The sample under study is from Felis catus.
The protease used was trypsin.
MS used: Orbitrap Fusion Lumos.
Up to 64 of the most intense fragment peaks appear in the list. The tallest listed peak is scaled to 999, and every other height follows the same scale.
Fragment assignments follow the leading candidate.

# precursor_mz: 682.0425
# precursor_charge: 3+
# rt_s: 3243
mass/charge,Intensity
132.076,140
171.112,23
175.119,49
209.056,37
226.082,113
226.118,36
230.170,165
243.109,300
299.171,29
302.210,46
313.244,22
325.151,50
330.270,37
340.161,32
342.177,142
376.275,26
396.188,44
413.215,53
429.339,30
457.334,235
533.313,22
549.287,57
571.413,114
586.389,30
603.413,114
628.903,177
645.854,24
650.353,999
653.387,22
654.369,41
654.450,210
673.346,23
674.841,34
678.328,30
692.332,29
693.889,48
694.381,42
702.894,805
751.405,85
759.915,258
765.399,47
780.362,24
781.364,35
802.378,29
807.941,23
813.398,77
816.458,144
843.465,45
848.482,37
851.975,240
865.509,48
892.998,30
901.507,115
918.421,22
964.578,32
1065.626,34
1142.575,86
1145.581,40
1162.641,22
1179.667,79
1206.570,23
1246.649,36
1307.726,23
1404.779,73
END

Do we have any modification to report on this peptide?
Yes, this peptide carries a TMT 6/10/11-plex tag on K15.

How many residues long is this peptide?
A total of 16 residues.

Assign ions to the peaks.
int. VA 171.112
y1 175.119
b2-NH3 226.082
int. PQ 226.118
tag ion 230.170
b2 243.109
int. QVA 299.171
y3^2+ 302.210
b3-NH3 325.151
int. NPQ 340.161
b3 342.177
b4-NH3 396.188
b4 413.215
y7^2+ 533.313
y3-NH3 586.389
y3 603.413
y9-NH3^2+ 645.854
y9^2+ 654.369
y10-H2O^2+ 693.889
y10-NH3^2+ 694.381
y10^2+ 702.894
y11-NH3^2+ 751.405
y11^2+ 759.915
y12-NH3^2+ 807.941
y12^2+ 816.458
y13-NH3^2+ 843.465
y5-NH3 848.482
y13^2+ 851.975
y5 865.509
y14-NH3^2+ 892.998
y14^2+ 901.507
y6 964.578
y7 1065.626
y8-NH3 1162.641
y8 1179.667
y9 1307.726
y10 1404.779

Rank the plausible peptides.
- NQVALNPQNTVFDAK[TMT6plex]R	99%